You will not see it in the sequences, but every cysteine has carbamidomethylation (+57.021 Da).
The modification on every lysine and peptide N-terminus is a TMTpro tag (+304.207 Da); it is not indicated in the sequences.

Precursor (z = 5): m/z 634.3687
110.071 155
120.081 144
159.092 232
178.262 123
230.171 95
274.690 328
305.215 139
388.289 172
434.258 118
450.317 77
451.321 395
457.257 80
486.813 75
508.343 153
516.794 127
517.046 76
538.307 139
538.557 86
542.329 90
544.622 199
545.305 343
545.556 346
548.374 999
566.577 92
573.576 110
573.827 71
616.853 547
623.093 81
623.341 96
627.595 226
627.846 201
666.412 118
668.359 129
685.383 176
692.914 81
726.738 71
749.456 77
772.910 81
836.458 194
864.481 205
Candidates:
1. EFRLPIGN(deam)HFDKNITDIPK 75%
Measured neutral mass: 3166.807 Da
Fragment ions:
451.32  y1
548.37  y2
274.69  y2++
434.26  b1
616.85  b8++
685.38  b9++
457.26  b9+++
544.62  b11+++
726.74  b13+++
836.46  b16+++
110.07  immonium H
120.08  immonium F
305.22  whole tag

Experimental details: Organism: Mus musculus. The sample: material: heart. Cleaved with trypsin. The instrument in this experiment was Orbitrap Fusion Lumos; ions were fragmented by HCD.